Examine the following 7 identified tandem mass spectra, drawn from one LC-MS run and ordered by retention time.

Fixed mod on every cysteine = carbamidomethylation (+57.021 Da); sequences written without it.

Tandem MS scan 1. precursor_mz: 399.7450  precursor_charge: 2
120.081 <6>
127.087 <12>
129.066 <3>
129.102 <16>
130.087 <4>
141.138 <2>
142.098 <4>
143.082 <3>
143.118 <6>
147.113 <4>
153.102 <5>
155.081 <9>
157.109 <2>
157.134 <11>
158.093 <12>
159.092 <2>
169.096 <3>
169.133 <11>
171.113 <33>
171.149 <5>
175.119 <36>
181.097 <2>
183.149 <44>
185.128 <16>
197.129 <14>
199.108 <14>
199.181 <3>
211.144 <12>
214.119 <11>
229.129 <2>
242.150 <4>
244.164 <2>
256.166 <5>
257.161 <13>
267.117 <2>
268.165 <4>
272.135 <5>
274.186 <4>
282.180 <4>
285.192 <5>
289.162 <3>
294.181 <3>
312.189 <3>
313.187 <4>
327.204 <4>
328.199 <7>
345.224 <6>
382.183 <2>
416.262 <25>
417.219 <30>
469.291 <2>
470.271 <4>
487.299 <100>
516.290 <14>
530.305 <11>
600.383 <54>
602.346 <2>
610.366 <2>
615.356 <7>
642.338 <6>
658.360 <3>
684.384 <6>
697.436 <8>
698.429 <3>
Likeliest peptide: TPIAAAVR (99%)
PTMs: none; Theoretical neutral mass: 797.4759 Da; Backbone bonds with an ion: 7 of 7; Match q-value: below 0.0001; Organism: Proteus mirabilis
Fragment annotation:
143.082: internal AA
157.109: y1-18
157.134: internal IA-28
158.093: y1-17
171.113: a2
175.119: y1
181.097: b2-18
183.149: internal PI-28
185.128: internal IA
199.108: b2
211.144: internal PI
214.119: internal AAA
242.150: internal AAV
256.166: internal IAA
257.161: y2-17
274.186: y2
282.180: internal PIA
294.181: b3-18
312.189: b3
313.187: internal AAAV
327.204: internal IAAA
328.199: y3-17
345.224: y3
416.262: y4
470.271: y5-17
487.299: y5
600.383: y6
697.436: y7

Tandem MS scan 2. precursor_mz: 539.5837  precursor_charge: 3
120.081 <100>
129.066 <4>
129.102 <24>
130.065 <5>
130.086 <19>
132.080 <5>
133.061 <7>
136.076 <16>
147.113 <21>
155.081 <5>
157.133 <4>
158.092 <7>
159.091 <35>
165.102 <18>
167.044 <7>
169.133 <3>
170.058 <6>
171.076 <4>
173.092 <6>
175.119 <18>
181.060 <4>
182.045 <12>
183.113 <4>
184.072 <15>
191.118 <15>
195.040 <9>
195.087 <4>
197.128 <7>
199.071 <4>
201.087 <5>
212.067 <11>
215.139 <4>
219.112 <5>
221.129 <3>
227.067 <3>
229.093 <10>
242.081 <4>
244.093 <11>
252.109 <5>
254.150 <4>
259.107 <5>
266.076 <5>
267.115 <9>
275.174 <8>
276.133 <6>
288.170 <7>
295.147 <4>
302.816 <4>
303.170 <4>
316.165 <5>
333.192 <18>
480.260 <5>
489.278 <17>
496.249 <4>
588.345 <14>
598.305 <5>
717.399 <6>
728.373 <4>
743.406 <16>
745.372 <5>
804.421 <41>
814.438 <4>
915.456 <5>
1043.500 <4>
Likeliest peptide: NNAGGHSNHTFFWK (90%)
PTMs: none; Theoretical neutral mass: 1615.7280 Da; Backbone bonds with an ion: 5 of 13; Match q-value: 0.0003; Organism: Proteus mirabilis
Fragment annotation:
120.081: F immonium
129.102: y1-18
130.086: y1-17
147.113: y1
159.091: W immonium
212.067: b2-17
229.093: b2
252.109: internal GGH
267.115: b6-18(2+)
316.165: y2-17
333.192: y2
480.260: y3
728.373: y5

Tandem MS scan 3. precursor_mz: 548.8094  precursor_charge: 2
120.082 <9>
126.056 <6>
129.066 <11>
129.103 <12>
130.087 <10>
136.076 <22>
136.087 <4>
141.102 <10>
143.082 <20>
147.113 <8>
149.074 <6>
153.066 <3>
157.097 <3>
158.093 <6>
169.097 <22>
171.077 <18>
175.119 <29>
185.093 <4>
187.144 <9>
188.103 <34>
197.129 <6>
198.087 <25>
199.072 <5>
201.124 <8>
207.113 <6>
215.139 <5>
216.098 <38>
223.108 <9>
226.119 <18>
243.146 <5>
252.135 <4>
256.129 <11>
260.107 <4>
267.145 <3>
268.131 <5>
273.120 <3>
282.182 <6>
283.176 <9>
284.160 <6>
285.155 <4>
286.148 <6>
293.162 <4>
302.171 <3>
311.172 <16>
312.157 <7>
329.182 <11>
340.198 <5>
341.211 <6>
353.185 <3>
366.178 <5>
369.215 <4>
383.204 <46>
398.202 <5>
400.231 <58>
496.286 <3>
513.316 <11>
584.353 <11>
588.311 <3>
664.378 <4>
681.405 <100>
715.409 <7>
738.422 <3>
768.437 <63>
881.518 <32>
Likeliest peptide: NTLSPAIPQR (99%)
PTMs: none; Theoretical neutral mass: 1095.6037 Da; Backbone bonds with an ion: 7 of 9; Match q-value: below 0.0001; Organism: Proteus mirabilis
Fragment annotation:
141.102: internal PA-28
157.097: internal SP-28
158.093: y1-17
169.097: internal PA
175.119: y1
185.093: internal SP
187.144: internal TL-28
188.103: a2
197.129: internal TL-18
198.087: b2-18
199.072: b2-17
201.124: internal LS
215.139: internal TL
216.098: b2
226.119: internal PQ
256.129: internal SPA
282.182: internal PAI
284.160: internal TLS-18
286.148: y2-17
302.171: internal TLS
311.172: b3-18
312.157: b3-17
329.182: b3
369.215: internal LSPA
383.204: y3-17
398.202: b4-18
400.231: y3
496.286: y4-17
513.316: y4
584.353: y5
664.378: y6-17
681.405: y6
768.437: y7
881.518: y8

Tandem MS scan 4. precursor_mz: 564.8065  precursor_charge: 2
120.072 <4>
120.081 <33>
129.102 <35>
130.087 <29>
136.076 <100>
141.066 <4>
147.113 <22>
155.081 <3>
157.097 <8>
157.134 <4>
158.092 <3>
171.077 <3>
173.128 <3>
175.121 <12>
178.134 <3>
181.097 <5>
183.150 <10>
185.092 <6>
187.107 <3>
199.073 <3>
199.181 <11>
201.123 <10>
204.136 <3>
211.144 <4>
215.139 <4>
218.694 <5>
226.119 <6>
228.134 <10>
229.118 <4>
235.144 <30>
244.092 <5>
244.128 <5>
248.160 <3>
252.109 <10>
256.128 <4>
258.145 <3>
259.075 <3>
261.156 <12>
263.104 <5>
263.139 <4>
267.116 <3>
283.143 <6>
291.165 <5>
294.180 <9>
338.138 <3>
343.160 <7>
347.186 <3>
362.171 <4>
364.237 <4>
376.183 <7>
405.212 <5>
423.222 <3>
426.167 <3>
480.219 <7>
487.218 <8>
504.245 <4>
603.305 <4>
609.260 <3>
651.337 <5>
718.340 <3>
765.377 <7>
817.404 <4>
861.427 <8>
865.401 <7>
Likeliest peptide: LIHNLDEFK (98%)
PTMs: none; Theoretical neutral mass: 1127.5975 Da; Backbone bonds with an ion: 5 of 8; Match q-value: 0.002; Organism: Proteus mirabilis
Fragment annotation:
120.081: F immonium
129.102: y1-18
130.087: y1-17
147.113: y1
199.181: a2
294.180: y2
343.160: internal NLD
364.237: b3
405.212: y3-18
423.222: y3
480.219: internal HNLD
651.337: y5
765.377: y6
Likely interfering peptide: VYFDVQDNK [z=2] - y2 261.156, b2 263.139, y3 376.183, y4 504.245, y6 718.340, y7 865.401

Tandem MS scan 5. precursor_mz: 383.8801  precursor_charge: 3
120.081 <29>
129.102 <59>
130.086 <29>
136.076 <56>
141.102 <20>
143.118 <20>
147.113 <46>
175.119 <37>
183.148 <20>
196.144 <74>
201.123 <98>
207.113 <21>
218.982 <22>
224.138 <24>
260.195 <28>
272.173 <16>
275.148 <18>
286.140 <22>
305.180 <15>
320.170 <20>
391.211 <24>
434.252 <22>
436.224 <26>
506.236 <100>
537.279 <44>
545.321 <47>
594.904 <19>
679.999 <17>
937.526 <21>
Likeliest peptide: RYADVGDIIK (99%)
PTMs: none; Theoretical neutral mass: 1148.6190 Da; Backbone bonds with an ion: 6 of 9; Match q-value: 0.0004; Organism: Proteus mirabilis
Fragment annotation:
129.102: y1-18
130.086: y1-17
136.076: Y immonium
147.113: y1
260.195: y2
286.140: internal ADV
320.170: b2
391.211: b3
506.236: b4
545.321: y5

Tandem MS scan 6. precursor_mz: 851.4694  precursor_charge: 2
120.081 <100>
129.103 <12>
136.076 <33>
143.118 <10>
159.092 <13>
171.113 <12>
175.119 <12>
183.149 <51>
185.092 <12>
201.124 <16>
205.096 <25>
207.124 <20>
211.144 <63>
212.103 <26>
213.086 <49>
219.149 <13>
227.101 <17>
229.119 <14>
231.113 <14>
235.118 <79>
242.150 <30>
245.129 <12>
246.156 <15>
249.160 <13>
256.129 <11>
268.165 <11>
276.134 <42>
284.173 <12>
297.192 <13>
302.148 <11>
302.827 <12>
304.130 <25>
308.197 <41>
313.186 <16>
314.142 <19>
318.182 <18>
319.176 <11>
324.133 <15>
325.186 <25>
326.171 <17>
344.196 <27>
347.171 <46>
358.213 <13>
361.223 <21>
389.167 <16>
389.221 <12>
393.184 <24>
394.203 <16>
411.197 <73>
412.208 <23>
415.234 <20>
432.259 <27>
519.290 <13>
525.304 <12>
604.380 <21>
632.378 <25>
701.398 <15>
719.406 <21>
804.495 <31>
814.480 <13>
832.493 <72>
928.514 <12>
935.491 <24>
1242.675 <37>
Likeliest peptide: AAFGLPPLPNISLPHSA (90%)
PTMs: none; Theoretical neutral mass: 1700.9250 Da; Backbone bonds with an ion: 5 of 16; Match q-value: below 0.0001; Organism: Proteus mirabilis
Fragment annotation:
120.081: F immonium
268.165: internal GLP
276.134: internal AFG
308.197: internal LPP
314.142: y3
318.182: internal FGL
319.176: a4
325.186: internal LPN
347.171: b4
393.184: y4-18
411.197: y4
415.234: internal FGLP
519.290: internal PPLPN
525.304: internal PNISL
632.378: internal PPLPNI
935.491: y9
1242.675: y12

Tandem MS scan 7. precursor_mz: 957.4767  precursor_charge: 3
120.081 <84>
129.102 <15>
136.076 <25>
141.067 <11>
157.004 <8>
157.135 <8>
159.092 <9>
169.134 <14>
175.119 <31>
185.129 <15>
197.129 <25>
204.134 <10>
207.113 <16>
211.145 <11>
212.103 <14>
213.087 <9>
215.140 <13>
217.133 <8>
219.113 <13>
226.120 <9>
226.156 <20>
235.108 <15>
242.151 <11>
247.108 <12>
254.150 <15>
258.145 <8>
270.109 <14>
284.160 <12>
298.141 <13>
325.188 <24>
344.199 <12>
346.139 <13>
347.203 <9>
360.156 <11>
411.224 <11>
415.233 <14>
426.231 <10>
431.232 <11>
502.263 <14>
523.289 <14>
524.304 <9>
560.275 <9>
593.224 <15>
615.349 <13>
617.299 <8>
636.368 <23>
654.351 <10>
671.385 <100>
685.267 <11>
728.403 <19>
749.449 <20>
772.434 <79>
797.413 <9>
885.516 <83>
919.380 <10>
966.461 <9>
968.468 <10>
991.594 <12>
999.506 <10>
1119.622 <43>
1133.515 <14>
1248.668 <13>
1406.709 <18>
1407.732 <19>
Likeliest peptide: FSENDTGVSPVFALGTEYAITPNIATR (90%)
PTMs: none; Theoretical neutral mass: 2869.4134 Da; Backbone bonds with an ion: 10 of 26; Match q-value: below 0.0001; Organism: Proteus mirabilis
Fragment annotation:
120.081: F immonium
136.076: Y immonium
157.135: internal AL-28
169.134: internal PV-28
175.119: y1
185.129: internal AL
197.129: internal PV
207.113: a2
212.103: internal PN
215.140: internal IT
219.113: internal FA
235.108: b2
242.151: internal ALG
258.145: internal TGV
284.160: internal VSP
325.188: internal PNI
344.199: internal PVF
346.139: b3-18
347.203: y3
415.233: internal PVFA
431.232: internal SPVF
593.224: b5
654.351: y6-17
671.385: y6
772.434: y7
885.516: y8
919.380: b9-18
1119.622: y10
1133.515: b11
1248.668: y11

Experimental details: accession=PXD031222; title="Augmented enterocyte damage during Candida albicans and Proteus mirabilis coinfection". The study covers Candida albicans and Proteus mirabilis HI4320. The study asks why coinfection of enterocytes with Candida albicans and Proteus mirabilis causes more host cell damage than either microbe alone. For proteomics, P. mirabilis was grown in plain cell culture medium (KBM) or in Candida-conditioned KBM (CCM) for 5 h. Bacterial pellets (proteome) and supernatants (secretome) were analysed to compare hemolysin HpmA abundance. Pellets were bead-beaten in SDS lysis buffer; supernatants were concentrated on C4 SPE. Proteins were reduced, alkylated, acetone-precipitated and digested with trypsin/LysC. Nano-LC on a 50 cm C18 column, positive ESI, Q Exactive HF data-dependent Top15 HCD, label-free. Conditions of this sample: strain: HI4320; medium: KBM cell culture medium; treatment: none (unconditioned medium); time: 5 h. The peptides come from proteins digested with trypsin. Spectrometer: Q Exactive HF.